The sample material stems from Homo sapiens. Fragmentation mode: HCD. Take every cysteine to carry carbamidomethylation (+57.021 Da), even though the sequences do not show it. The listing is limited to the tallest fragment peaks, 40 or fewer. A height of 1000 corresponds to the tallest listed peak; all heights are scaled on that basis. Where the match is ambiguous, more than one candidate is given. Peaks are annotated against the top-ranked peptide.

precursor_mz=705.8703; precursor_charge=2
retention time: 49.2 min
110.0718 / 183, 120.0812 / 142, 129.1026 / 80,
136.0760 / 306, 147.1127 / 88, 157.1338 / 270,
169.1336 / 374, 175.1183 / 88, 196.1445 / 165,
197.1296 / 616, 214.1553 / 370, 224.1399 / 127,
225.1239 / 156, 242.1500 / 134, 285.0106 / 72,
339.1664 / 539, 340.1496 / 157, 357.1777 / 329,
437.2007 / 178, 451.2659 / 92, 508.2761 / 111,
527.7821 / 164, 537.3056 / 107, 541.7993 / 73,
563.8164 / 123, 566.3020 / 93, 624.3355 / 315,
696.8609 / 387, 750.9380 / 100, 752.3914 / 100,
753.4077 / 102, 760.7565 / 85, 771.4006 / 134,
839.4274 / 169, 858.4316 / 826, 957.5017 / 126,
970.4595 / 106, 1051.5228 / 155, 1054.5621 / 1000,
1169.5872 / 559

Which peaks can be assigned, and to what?
120.0812	immonium F
129.1026	y1-H2O
136.0760	immonium Y
147.1127	y1
169.1336	int PV-CO
197.1296	int PV
214.1553	a2
224.1399	b2-H2O
225.1239	b2-NH3
242.1500	b2
339.1664	b3-H2O
340.1496	b3-NH3
357.1777	b3
437.2007	b4-NH3
527.7821	y9++
537.3056	y4
624.3355	y5
696.8609	parent-H2O++
771.4006	y6
858.4316	y7
957.5017	y8
970.4595	b9-H2O
1054.5621	y9
1169.5872	y10

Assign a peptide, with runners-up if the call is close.
QLDPVSFSNYLK
Confidence: 99%

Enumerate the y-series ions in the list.
y1, y4, y5, y6, y7, y8, y9 and y10.

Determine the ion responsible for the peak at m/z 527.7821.
The peak at m/z 527.7821 belongs to y9++, i.e. the last 9 residues (PVSFSNYLK), charge 2+.